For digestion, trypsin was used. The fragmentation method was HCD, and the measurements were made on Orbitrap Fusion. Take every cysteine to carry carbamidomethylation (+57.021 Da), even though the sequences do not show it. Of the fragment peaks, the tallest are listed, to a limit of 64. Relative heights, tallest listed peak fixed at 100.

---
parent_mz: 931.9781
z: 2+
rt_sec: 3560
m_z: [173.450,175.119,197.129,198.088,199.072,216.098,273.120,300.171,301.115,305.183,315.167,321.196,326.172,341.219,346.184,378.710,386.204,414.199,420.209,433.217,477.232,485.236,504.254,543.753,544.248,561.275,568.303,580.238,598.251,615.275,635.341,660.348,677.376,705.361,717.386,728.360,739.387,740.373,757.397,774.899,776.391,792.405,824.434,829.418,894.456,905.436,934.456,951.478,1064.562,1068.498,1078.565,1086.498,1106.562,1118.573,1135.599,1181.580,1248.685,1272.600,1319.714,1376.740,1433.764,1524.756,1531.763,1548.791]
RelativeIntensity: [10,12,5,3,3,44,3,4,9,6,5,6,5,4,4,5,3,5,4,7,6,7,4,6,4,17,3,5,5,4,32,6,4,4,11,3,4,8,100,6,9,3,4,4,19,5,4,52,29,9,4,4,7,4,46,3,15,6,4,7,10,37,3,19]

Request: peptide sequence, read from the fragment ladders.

A precursor at m/z 931.9781 with charge 2+ means a neutral mass of 1861.942 Da.

y series read C-terminus first; origin at water plus a proton (19.018):
y1 175.119: +156.101 = R
y3 346.184: +171.065 = tentatively G + N, order unknown
y4 433.217: +87.033 = S
y5 504.254: +71.037 = A
y6 561.275: +57.021 = G
y7 660.348: +99.073 = V
y8 757.397: +97.049 = P
y9 894.456: +137.059 = H
y10 951.478: +57.022 = G
y11 1064.562: +113.084 = L/I
y12 1135.599: +71.037 = A
y13 1248.685: +113.086 = L/I
y14 1319.714: +71.029 = A
y15 1376.740: +57.026 = G
y16 1433.764: +57.024 = G
y17 1548.791: +115.027 = a gap consistent with D
MH+ - last y ion: 314.16 = tentatively K + W, order unknown

b fragments, read from the N-terminus, starting with one proton (1.007):
b2 216.098: +215.091 = tentatively N + T, or Q + S, order unknown
b3 315.167: +99.069 = V
b(n) 615.275: +300.108 = tentatively H + Y, or N + W, order unknown
b(n) 728.360: +113.085 = L/I
b(n) 1106.562: +378.202 = an unassigned stretch

What the steps support is <gap 215.091>V<gap 115.027>GGALALGHPVGAS<gap 171.065>R; they leave the rest open. Each L may be isoleucine.

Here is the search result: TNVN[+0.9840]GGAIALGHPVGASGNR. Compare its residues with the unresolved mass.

The gap of 215.091 is TN, calculated 215.091.
The gap of 115.027 is N[+0.9840], calculated 115.027.
The gap of 171.065 is GN, calculated 171.064.
The whole peptide comes to 1861.939 Da, against 1861.942 measured.

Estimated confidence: very high, 99%
Peak annotations: y(1) +R (175.119) | y(3) +GN (346.184) | y(4) +S (433.217) | y(5) +A (504.254) | y(6) +G (561.275) | y(7) +V (660.348) | y(8) +P (757.397) | y(9) +H (894.456) | y(10) +G (951.478) | y(11) +L (1064.562) | y(12) +A (1135.599) | y(12)^2+ (568.303) | y(13) +I (1248.685) | y(14) +A (1319.714) | y(15) +G (1376.740) | y(16) +G (1433.764) | y(16)^2+ (717.386) | y(17) +N[+0.9840] (1548.791) | y(17)^2+ (774.899) | y(18)^2+ +V (824.434) | b(2) +TN (216.098) | b(3) +V (315.167) | b(7) (615.275) | b(8) +I (728.360) | b(12) (1106.562) | y(6)-17 (544.248) | y(8)-18 (739.387) | y(8)-17 (740.373) | y(10)-17 (934.456) | y(12)-17 (1118.573) | y(17)-17 (1531.763) | b(2)-18 (198.088) | b(2)-17 (199.072) | b(7)-17 (598.251) | a(12) (1078.565) | internal PV (197.129) | internal GASG (273.120) | internal N[+0.9840]GGA (301.115)